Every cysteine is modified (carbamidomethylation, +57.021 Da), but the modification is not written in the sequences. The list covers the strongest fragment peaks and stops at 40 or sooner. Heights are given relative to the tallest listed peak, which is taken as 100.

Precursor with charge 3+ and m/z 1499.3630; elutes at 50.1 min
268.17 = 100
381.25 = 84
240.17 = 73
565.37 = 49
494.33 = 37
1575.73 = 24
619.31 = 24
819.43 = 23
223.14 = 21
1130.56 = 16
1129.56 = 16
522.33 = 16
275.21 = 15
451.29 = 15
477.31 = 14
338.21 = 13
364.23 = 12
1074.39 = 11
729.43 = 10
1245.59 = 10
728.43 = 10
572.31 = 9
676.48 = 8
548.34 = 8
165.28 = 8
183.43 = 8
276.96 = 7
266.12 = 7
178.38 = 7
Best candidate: (+26.02)-QILIAYITGATNGWDHNYDALTM(+15.99)DSNPYADFYSINDDKK
P(correct): 0.20
Next best: (+26.02)-QILIAYITGATNGW(+15.99)DHNYDALTMDSNPYADFYSINDDKK, probability 0.15
Positional isomers that this scan does not fully resolve.
Fragment ions (top candidate): 268.17 b2, 381.25 b3, 240.17 a2, 565.37 b5, 494.33 b4, 1575.73 y13, 619.31 y5, 819.43 y7, 1130.56 y9 M+1, 1129.56 y9, 275.21 y2, 477.31 b4-NH3, 364.23 b3-NH3, 728.43 b6, 548.34 b5-NH3

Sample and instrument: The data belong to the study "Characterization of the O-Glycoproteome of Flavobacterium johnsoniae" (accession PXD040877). Derived from Flavobacterium johnsoniae UW101. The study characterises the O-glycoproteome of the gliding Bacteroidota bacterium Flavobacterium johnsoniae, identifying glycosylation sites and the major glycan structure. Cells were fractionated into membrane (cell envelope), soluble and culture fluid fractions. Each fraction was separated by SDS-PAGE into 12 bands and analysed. The digesting enzyme was trypsin. The spectra were recorded on Orbitrap Fusion Lumos.